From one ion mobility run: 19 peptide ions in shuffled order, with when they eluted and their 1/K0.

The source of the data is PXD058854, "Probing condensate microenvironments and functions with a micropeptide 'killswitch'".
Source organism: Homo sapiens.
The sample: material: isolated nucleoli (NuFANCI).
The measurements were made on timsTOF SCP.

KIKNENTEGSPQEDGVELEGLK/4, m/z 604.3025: 25.4 min, 1/K0 0.881
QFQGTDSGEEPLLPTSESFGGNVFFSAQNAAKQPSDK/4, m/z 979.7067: 49.2 min, 1/K0 1.150
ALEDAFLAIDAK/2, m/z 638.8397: 44.6 min, 1/K0 0.955
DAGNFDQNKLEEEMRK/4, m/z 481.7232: 26.3 min, 1/K0 0.757
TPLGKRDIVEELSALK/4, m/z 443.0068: 39.4 min, 1/K0 0.732
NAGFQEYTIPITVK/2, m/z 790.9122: 42.7 min, 1/K0 1.027
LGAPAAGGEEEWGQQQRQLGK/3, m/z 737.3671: 26.3 min, 1/K0 0.924
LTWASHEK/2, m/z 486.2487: 15.3 min, 1/K0 0.829
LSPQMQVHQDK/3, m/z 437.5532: 15.1 min, 1/K0 0.703
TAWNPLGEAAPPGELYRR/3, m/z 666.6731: 40.3 min, 1/K0 0.858
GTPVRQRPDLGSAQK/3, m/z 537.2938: 13.1 min, 1/K0 0.791
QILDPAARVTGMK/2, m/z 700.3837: 29.9 min, 1/K0 0.985
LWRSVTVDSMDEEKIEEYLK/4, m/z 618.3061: 43.8 min, 1/K0 0.906
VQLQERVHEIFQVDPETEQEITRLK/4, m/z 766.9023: 43.1 min, 1/K0 1.004
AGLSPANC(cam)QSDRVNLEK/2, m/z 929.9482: 21.4 min, 1/K0 1.110
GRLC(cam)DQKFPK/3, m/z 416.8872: 14.5 min, 1/K0 0.749
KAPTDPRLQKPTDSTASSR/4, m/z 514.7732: 12.8 min, 1/K0 0.829
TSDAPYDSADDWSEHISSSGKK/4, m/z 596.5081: 26.8 min, 1/K0 0.832
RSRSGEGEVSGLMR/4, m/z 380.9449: 16.7 min, 1/K0 0.741